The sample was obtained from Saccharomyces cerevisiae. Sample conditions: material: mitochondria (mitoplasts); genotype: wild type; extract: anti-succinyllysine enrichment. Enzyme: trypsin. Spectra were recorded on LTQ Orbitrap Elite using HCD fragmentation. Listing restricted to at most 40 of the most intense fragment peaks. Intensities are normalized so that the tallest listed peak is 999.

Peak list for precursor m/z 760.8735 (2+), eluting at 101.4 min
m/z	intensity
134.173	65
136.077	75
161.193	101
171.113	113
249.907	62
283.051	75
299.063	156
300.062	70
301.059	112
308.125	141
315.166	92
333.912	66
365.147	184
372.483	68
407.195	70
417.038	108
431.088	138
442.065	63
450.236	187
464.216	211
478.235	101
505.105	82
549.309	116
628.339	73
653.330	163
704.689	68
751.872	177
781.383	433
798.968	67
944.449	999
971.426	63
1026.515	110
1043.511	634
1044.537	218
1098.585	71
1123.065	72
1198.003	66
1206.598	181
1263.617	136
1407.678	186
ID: IGSGYVYQTTFER - 99%
Formula: C69H101N17O22
Intensity explained: 68%
Bond coverage: 8 of 12
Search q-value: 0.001
Order not shown by the fragments: T9-R13
Annotated peaks: [(944.449, "y7"), (1043.511, "y8"), (781.383, "y6"), (464.216, "y7-NH3++"), (450.236, "a5"), (1407.678, "y12"), (365.147, "GSGY internal"), (1206.598, "y9"), (751.872, "parent-H2O++"), (653.330, "y5"), (308.125, "SGY internal"), (1263.617, "y10"), (171.113, "b2"), (1026.515, "y8-NH3"), (478.235, "b5"), (315.166, "b4"), (136.077, "imm(Y)"), (407.195, "SGYV internal")]